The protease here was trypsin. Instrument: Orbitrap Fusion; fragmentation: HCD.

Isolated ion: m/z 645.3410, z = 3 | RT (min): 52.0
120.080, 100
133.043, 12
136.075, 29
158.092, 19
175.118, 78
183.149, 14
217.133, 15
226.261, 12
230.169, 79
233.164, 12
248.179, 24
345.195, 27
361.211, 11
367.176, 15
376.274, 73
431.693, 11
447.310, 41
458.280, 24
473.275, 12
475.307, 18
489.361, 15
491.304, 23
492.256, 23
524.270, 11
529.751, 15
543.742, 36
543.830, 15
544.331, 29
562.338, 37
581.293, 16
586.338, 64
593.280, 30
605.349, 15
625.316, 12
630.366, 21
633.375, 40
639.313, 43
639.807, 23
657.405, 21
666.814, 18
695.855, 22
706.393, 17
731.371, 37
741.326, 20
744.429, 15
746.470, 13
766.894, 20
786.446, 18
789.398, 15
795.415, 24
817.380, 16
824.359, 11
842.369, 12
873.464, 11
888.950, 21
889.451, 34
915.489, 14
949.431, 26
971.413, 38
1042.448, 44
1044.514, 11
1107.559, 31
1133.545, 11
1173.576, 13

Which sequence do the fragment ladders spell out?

Neutral precursor mass: 1933.001 Da, from m/z 645.3410 at charge 3+.

The y series goes from the C-terminus, and its starting value is water plus a proton (19.018):
y1 175.118: +156.100 = R
y(n) 473.275: +298.157 = a gap of unknown composition
y(n) 657.405: +184.130 = a gap that could be A + L/I
y(n) 786.446: +129.041 = E
y(n) 915.489: +129.043 = E
y(n) 1044.514: +129.025 = E
y(n) 1173.576: +129.062 = E
From the final y ion to the full peptide (MH+): 760.43 = a gap of unknown composition

b series, N-terminal end first, starting from the mass of a proton (1.007):
b1 345.195: +344.188 = D with the terminal +229.16
b2 492.256: +147.061 = F
b3 605.349: +113.093 = L/I

b 605.349 plus y 1173.576 differs from the neutral mass plus two protons by 156.09 = R

That gives [TMT6plex]-DFLREEEE<184.130><298.157>R; these steps do not settle the rest. Leu and Ile weigh the same, so both are written L.

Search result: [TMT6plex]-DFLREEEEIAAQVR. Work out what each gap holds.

184.130 Da is IA, whose residues add up to 184.121.
298.157 Da is AQV, whose residues add up to 298.164.
Peptide mass: 1933.011 Da (calculated).

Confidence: confident, 99%
Labelled peaks: 120.080 = imm(F), 158.092 = y1-NH3, 175.118 = y1, 230.169 = intact tag, 345.195 = b1, 473.275 = y4, 492.256 = b2, 605.349 = b3, 639.313 = b8^2, 657.405 = y6, 695.855 = b9^2, 731.371 = b10^2, 744.429 = b4-NH3, 766.894 = b11^2, 786.446 = y7, 795.415 = y13^2, 873.464 = b5-NH3, 915.489 = y8, 1044.514 = y9, 1173.576 = y10